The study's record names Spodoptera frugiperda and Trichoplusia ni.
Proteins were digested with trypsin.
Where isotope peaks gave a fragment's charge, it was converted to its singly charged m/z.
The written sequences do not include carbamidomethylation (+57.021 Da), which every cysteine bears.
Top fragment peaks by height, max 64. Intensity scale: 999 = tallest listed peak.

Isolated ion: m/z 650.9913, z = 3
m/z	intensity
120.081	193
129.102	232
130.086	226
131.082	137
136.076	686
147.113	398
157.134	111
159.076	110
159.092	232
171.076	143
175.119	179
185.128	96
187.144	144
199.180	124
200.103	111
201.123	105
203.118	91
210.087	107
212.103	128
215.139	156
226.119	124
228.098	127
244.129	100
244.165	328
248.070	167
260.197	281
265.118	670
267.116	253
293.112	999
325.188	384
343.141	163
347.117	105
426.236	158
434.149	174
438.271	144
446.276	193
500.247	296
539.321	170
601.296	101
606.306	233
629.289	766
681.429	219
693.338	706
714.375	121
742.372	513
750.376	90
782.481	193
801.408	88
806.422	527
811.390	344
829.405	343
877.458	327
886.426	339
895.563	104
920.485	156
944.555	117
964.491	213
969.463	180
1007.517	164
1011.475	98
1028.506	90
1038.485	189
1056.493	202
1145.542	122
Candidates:
1) IRDDELSGTSALSCWLK, probability 99%
Formula: C83H135N23O29S
Mass error: +0.2 ppm
Cleavages seen: 13 of 16
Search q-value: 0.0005
Source protein: Conserved oligomeric Golgi complex subunit 8 (LOC118268922, A0A2H1X0R0)
Species: Spodoptera frugiperda
Observed mass: 1949.952 Da
Order not fixed by the main ion series: I1-D4
Peaks accounted for: 129.102 [y1-18], 130.086 [y1-17], 131.082 [int GT-28], 147.113 [y1], 157.134 [int AL-28], 159.076 [int GT], 159.092 [imm(W)], 185.128 [int AL], 201.123 [int LS], 248.070 [int SC], 260.197 [y2], 347.117 [int CW], 434.149 [int SCW], 446.276 [y3], 500.247 [b4], 601.296 [a5], 606.306 [y4], 629.289 [b5], 693.338 [y5], 714.375 [a6], 742.372 [b6], 801.408 [a7], 806.422 [y6], 811.390 [b7-18], 829.405 [b7], 877.458 [y7], 886.426 [b8], 964.491 [y8], 969.463 [b9-18], 1056.493 [b10-18], 1145.542 [b11]